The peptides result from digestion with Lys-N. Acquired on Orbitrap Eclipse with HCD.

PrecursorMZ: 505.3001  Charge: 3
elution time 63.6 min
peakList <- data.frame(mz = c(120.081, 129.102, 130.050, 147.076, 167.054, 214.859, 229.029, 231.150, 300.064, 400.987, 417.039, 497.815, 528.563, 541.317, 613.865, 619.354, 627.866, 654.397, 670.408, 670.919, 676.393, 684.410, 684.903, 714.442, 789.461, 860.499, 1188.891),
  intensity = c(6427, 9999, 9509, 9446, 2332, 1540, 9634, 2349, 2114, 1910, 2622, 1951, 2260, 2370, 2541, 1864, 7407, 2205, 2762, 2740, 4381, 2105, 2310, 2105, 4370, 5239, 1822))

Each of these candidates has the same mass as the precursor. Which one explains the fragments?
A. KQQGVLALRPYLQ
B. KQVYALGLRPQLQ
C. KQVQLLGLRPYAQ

The peptide is KQQGVLALRPYLQ (A).

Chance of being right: 99%
Fragment ions: b2-H2O++ = 120.081, y1-NH3 = 130.050, y1 = 147.076, b9++ = 497.815, b5 = 541.317, b11-NH3++ = 619.354, b11++ = 627.866, b6 = 654.397, b12++ = 684.410, y6 = 789.461, y7 = 860.499